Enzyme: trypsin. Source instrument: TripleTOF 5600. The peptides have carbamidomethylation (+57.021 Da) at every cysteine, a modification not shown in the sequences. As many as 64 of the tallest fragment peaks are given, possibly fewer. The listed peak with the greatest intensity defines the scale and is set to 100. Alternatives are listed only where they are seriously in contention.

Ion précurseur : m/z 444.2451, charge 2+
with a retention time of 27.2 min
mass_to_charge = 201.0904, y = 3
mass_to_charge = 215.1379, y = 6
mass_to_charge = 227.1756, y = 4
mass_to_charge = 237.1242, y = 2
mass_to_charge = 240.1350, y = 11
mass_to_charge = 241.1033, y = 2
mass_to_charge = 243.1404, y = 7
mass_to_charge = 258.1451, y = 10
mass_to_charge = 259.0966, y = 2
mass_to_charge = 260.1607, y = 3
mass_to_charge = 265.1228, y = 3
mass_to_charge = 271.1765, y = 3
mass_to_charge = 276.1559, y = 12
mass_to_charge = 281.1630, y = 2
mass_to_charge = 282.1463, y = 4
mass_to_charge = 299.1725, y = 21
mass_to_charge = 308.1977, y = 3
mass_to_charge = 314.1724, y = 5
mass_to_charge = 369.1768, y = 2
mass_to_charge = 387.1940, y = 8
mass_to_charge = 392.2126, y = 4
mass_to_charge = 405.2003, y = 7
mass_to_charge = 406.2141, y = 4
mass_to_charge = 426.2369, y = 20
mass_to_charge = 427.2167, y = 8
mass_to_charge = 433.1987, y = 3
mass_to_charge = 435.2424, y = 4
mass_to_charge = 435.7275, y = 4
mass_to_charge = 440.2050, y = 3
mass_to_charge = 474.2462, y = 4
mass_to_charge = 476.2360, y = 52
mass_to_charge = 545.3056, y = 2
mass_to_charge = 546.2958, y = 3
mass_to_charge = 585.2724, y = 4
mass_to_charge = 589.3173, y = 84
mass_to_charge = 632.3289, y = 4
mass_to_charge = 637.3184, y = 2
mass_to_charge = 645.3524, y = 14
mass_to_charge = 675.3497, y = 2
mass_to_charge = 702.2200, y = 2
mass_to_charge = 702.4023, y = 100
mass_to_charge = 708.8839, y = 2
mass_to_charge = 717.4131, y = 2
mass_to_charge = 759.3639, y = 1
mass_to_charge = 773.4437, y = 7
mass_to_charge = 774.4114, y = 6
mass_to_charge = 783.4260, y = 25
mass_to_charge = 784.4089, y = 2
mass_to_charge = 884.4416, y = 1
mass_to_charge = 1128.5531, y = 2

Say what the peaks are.
y2 +EK 276.1559, y3 +E 405.2003, y4 +A 476.2360, y5 +I 589.3173, y6 +L 702.4023, y7 +A 773.4437, b3 +NAL 299.1725, y2-H2O 258.1451, y3-H2O 387.1940, b3-H2O 281.1630, b3-NH3 282.1463, a3 271.1765, prec-H2O^2+ 435.2424, prec-NH3^2+ 435.7275, internal LI 227.1756, internal IAE 314.1724

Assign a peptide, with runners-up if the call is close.
NALIAEEK (confidence 99%)